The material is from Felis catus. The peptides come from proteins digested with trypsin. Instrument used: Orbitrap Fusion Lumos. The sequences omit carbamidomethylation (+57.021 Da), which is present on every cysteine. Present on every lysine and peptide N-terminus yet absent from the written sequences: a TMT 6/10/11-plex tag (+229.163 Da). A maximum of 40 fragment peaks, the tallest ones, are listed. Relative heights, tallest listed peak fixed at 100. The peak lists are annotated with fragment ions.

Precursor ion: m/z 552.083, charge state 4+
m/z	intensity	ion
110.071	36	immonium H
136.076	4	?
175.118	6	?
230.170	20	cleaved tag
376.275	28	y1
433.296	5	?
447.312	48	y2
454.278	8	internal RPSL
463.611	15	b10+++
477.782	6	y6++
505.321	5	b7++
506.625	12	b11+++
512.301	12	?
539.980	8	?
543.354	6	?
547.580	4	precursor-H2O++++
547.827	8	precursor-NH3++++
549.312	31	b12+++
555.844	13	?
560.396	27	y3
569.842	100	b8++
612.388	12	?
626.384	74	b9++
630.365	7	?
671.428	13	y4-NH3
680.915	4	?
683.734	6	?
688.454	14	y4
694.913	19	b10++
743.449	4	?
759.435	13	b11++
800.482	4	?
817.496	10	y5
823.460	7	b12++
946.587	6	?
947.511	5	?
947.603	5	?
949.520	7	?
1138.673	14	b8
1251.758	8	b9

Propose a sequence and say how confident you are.
VNRPSLLEIHEQLAK
Probability: 0.99
Alternative assignments: n/a